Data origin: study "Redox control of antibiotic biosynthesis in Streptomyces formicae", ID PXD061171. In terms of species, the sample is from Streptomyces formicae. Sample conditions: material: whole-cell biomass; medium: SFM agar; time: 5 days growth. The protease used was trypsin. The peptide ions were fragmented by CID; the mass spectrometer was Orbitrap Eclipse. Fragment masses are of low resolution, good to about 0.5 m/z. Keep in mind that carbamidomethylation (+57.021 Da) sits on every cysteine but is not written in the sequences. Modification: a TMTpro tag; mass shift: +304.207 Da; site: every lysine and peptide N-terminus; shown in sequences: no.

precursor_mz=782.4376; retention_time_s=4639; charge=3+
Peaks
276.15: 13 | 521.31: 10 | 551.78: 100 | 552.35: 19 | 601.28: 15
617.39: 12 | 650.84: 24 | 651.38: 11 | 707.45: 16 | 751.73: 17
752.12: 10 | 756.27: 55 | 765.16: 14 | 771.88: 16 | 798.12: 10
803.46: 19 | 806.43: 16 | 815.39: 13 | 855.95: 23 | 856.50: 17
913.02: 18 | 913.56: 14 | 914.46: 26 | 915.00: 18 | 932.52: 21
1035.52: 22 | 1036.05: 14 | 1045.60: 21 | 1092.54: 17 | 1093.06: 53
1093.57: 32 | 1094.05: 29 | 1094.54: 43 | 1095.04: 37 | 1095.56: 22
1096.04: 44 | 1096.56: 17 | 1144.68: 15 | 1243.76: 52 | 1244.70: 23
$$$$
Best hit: TDRPVNDVVIESVVIETR [99%]
Elemental formula: C95[13C]7H174N26[15N]2O34; Theoretical neutral mass: 2344.2923 Da; Mass error: -0.6 ppm; Intensity explained: 48%; Bond coverage: 10 of 17; Protein: Peptidyl-prolyl cis-trans isomerase (KY5_4089, A0A291QC88); Residues: 158-175; Taxon: Streptomyces formicae
Annotation:
276.15 y2+
521.31 b2+
551.78 b7++
601.28 b8++
617.39 y5+
650.84 b9++
707.45 b10++
771.88 b11++
803.46 y7+
806.43 b12-H2O++
815.39 b12++
855.95 b13-H2O++
913.02 y16++
915.00 b14++
932.52 y8+
1035.52 b16++
1045.60 y9+
1144.68 y10+
1243.76 y11+
1244.70 y11+ iso1